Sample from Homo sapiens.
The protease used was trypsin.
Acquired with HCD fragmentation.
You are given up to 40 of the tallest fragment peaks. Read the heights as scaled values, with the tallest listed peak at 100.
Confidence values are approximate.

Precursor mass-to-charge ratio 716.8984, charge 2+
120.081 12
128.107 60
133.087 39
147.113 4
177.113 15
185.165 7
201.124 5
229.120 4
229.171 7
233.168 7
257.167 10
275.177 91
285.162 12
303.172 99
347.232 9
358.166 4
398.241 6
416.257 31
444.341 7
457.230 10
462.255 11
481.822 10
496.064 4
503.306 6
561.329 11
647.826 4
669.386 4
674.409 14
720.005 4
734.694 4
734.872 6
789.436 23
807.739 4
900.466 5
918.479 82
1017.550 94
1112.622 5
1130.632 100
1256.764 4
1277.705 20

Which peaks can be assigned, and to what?
147.113,y1 +K
347.232,y3 +SL
462.255,y4 +D
561.329,y5 +V
674.409,y6 +L
789.436,y7 +D
918.479,y8 +E
1017.550,y9 +V
1130.632,y10 +L
1277.705,y11 +F
303.172,b2 +[Acetyl]-LF
416.257,b3 +L
900.466,y8-H2O
1112.622,y10-H2O
285.162,b2-H2O
398.241,b3-H2O
128.107,a1
275.177,a2
201.124,int(SL)
229.120,int(VE)
457.230,int(LVED)
120.081,immonium F

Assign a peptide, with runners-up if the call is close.
[Acetyl]-LFLVEDLVDSLK - firm

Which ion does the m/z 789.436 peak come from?
At m/z 789.436 the ion is y7, which denotes the last 7 residues (DLVDSLK), charge 1+.

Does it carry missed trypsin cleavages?
Missed cleavages: none.